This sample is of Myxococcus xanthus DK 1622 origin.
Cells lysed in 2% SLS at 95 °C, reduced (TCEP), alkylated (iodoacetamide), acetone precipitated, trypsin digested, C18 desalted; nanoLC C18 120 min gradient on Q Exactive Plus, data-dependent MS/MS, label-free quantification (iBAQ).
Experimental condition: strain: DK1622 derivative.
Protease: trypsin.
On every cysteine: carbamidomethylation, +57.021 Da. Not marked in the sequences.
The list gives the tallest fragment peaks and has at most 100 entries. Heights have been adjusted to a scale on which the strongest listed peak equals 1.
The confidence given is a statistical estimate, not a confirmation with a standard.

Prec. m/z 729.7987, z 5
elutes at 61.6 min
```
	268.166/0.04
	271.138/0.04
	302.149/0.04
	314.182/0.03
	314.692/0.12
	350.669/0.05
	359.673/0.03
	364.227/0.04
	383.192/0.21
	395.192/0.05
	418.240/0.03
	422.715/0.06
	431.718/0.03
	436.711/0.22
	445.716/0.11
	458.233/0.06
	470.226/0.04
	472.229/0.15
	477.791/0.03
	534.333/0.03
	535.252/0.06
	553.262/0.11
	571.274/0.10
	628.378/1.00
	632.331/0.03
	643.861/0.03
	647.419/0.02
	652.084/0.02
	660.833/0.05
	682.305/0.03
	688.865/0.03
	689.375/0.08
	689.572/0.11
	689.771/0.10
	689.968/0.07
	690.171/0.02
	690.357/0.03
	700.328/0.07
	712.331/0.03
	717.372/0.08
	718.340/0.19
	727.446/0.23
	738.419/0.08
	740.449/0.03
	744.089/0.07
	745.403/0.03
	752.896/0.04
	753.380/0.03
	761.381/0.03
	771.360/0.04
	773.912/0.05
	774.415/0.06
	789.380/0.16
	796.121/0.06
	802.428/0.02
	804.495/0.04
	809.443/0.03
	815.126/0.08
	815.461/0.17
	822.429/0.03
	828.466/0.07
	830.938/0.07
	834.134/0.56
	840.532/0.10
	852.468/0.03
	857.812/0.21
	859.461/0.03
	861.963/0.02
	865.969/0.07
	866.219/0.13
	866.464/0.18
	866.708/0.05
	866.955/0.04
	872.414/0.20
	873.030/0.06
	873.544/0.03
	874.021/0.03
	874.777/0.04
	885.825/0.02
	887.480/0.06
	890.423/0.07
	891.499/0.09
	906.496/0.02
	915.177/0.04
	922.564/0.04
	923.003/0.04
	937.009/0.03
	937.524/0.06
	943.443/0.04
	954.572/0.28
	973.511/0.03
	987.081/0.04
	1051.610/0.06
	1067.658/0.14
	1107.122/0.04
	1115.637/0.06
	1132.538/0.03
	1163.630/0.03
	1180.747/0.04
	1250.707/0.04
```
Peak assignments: y3 (418.240), y5 (628.378), y5++ (314.692), y6 (727.446), y6++ (364.227), y7 (840.532), y8 (954.572), y8++ (477.791), y9 (1067.658), y9++ (534.333), y10 (1180.747), y11++ (647.419), y13++ (740.449), y14++ (804.495), y15++ (873.030), y16++ (922.564), y17++ (987.081), y18++ (1051.610), y19++ (1115.637), y19+++ (744.089), y21+++ (796.121), y22+++ (815.126), y23++ (1250.707), y23+++ (834.134), y24+++ (857.812), y25+++ (891.499), y26+++ (915.177), b10 (973.511), b25+++ (822.429), y19-NH3++ (1107.122), internal LPG (268.166), internal GGGV (271.138), internal PGID (383.192), internal PGIDS (470.226), internal PGIDST (571.274), y22+++ isotope (815.461)
Putative peptide: ALPGIDSTFATAGGGVQEEVHKGELLINLVPLKDR, almost certain
Modified residues: none
Formula: C162H266N44O51
Theoretical neutral mass: 3643.9574 Da
Error: -0.1 ppm
Bonds covered: 21 of 34
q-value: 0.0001
From protein: RND transporter, hydrophobe/amphiphile efflux-1 (HAE1) family (MXAN_2967, Q1D847)
Location: 583-617
Order taken from the database: A1-F9, G15-V16, G23-E24, P31-L32, K33-R35